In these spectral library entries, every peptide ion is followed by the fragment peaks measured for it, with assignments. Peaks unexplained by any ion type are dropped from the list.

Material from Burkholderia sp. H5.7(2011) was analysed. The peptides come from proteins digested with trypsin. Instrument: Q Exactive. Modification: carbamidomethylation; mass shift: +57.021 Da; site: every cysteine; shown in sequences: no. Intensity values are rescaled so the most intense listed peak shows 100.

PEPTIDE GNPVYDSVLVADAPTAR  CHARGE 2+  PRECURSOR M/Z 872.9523
169.133 77 int(PV-CO)
197.128 27 int(PV)
269.124 54 b(3)
368.187 21 b(4)
475.215 48 int(PVYD)
515.292 100 y(5)
630.319 15 y(6)
701.350 69 y(7)
800.423 56 y(8)
913.510 89 y(9)
1099.599 18 y(11)
1214.619 65 y(12)
1377.684 77 y(13)
Match confidence: almost certain